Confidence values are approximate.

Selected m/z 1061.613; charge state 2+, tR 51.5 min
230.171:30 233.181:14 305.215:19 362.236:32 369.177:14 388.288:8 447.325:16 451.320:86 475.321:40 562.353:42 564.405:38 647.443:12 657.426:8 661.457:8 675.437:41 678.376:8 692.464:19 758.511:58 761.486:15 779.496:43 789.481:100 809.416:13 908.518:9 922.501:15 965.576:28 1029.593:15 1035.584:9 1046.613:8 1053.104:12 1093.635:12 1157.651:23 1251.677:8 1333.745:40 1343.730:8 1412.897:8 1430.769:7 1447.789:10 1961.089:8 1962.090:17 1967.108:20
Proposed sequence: [TMTpro]-GISLNPE[Methyl]QWSQLK[TMTpro]
Assignment confidence: 90%
Modified residues: a TMTpro tag on the N-terminus, methylation on E7 and a TMTpro tag on K13; Calculated monoisotopic mass: 2121.2079 Da; Intensity explained: 74%; Bond coverage: 11 of 12; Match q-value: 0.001; Taxon: Homo sapiens; Precursor neutral mass: 2121.211 Da
Matched peaks: whole tag 305.215 | b1 362.236 | internal PE[Methyl]Q 369.177 | a2 447.325 | y1 451.320 | b2 475.321 | b3 562.353 | y2 564.405 | a4 647.443 | b4-H2O 657.426 | b4 675.437 | y3 692.464 | y4-H2O 761.486 | y4 779.496 | b5 789.481 | y5 965.576 | b7 1029.593 | prec-NH3(2+) 1053.104 | y6 1093.635 | b8 1157.651 | y8 1333.745 | b9 1343.730 | b10 1430.769 | y9 1447.789

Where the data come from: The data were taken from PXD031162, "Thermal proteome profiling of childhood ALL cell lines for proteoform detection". Source organism: Homo sapiens. Sample details: material: cells; health: childhood B cell precursor acute lymphoblastic leukemia; extract: soluble protein after heat treatment; fraction: 56. Enzyme used for proteolysis: trypsin. Instrument = Q Exactive HF; fragmentation = HCD.